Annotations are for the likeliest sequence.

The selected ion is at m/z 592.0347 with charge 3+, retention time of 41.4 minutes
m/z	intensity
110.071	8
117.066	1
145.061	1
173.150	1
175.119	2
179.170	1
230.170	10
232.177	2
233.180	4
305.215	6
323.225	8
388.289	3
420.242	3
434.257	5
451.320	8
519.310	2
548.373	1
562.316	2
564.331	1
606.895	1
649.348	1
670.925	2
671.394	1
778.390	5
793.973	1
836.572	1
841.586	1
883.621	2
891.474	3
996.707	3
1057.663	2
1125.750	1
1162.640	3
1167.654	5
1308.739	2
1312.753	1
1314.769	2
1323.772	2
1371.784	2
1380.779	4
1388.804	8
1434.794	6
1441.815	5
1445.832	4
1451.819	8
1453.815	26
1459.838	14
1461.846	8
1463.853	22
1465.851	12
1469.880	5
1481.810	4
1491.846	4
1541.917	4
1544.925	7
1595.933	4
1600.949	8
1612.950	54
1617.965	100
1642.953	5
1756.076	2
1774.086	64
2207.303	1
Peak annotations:
y1: 451.320
y2: 883.621
y3: 996.707
y4: 1125.750
y5^2: 606.895
y6^2: 670.925
b1: 434.257
b2: 562.316
b3: 649.348
b4: 778.390
b5: 891.474
b6: 1323.772
precursor: 1774.086
intact tag: 305.215
Plausible peptides: {"[TMTpro]-EQSELK[TMTpro]K[TMTpro]": "90%"}
Mods: a TMTpro tag on the N-terminus, a TMTpro tag on K6 and a TMTpro tag on K7
Calculated monoisotopic mass: 1773.0818 Da
Share of listed intensity explained: 22%
Bonds covered: 6 of 6
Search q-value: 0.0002
Source protein: Early endosome antigen 1 (Eea1, A0A8I6AIN6)
Neutral mass: 1773.082 Da
Stretches of unproven order: none

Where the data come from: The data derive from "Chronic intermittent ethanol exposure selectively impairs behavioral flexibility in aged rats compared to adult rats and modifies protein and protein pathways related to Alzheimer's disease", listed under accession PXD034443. The sample material stems from Rattus norvegicus. Recorded for this sample: material: hippocampus; time: young adult (8 weeks old at start); tmt mix: ethanol gavage and water gavage rats; fraction: 3. Digested with trypsin. The experiment used Q Exactive HF as its mass spectrometer.